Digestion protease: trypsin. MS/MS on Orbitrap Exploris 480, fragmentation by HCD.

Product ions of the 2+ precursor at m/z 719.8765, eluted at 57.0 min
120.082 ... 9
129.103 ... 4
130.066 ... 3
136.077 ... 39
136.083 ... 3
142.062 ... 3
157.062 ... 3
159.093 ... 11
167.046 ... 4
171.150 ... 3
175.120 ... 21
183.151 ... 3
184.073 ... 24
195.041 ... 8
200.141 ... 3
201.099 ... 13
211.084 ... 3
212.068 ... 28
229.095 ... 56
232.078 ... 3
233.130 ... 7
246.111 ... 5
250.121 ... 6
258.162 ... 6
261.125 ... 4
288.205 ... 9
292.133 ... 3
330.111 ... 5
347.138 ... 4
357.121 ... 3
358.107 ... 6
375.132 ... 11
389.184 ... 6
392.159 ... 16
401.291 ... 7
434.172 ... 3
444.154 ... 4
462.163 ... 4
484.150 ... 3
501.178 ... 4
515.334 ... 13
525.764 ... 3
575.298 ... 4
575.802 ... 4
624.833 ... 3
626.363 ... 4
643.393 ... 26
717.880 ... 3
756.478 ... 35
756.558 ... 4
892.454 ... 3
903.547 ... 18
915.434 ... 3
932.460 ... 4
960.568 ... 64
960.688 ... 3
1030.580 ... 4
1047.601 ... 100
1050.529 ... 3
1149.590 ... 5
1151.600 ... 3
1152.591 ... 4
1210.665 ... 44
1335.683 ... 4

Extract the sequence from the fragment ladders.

The neutral mass is 1437.738 Da for the 2+ precursor at m/z 719.8765.

In the y series, reading runs from the C-terminus and begins at water plus a proton (19.018):
y1 175.120: +156.102 = R
y2 288.205: +113.085 = L/I
y3 401.291: +113.086 = L/I
y4 515.334: +114.043 = N
y5 643.393: +128.059 = Q
y6 756.478: +113.085 = L/I
y7 903.547: +147.069 = F
y8 960.568: +57.021 = G
y9 1047.601: +87.033 = S
y10 1210.665: +163.064 = Y
The whole peptide (MH+) lies 228.08 above the last y ion, matching tentatively M + P, or N + N, order unknown

b series, read from the N-terminus, beginning at a proton (1.007):
b2 229.095: +228.088 = tentatively M + P, or N + N, order unknown
b3 392.159: +163.064 = Y

From these steps alone: [228.088]YSGFLQNLLR. L stands for leucine or isoleucine, which have the same mass.

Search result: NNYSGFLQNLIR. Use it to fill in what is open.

NN weighs 228.086, for the gap of 228.088.
Its calculated mass is 1437.736 Da, and the precursor gives 1437.738.

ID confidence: 99%
Peak labels: 175.120 = y1, 288.205 = y2, 401.291 = y3, 515.334 = y4, 643.393 = y5, 756.478 = y6, 903.547 = y7, 960.568 = y8, 1047.601 = y9, 1210.665 = y10, 229.095 = b2, 392.159 = b3, 626.363 = y5-NH3, 1030.580 = y9-NH3, 211.084 = b2-H2O, 212.068 = b2-NH3, 375.132 = b3-NH3, 462.163 = b4-NH3, 201.099 = a2, 292.133 = int. SGF, 120.082 = imm. F, 136.077 = imm. Y